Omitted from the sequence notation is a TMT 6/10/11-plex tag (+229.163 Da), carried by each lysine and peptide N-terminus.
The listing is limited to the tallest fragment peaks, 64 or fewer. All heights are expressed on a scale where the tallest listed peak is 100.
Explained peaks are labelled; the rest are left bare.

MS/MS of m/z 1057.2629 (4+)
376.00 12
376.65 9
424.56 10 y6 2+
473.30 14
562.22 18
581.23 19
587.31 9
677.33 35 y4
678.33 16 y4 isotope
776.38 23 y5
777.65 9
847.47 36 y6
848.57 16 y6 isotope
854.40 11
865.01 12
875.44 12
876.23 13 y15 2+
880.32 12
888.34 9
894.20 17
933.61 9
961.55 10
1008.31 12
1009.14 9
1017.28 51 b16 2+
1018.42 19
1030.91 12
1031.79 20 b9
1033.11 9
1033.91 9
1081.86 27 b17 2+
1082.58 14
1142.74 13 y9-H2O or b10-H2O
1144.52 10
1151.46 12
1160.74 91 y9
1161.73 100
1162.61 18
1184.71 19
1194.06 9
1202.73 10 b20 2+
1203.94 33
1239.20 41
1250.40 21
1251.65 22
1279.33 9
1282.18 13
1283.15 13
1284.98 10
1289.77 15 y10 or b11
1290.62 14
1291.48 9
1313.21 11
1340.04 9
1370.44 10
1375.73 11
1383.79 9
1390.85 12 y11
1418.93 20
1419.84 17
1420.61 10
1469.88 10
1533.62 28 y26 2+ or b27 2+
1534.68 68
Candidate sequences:
- ASITEN(+0.98)GGAEEESVAKENGAADSSATEPTDAVDGEK selected as M+1 [60%]
- ASITENGGAEEESVAKEN(+0.98)GAADSSATEPTDAVDGEK selected as M+1 [30%]
Protein match: Anon1A4 (Df31, O16043); Location: 40-75; Species: Drosophila melanogaster

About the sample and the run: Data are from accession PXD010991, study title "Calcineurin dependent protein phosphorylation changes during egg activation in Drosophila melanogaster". Sample source (organism): Drosophila melanogaster. The sample was digested using trypsin. Spectra from Orbitrap Fusion. Fragment tolerance: 0.5 m/z.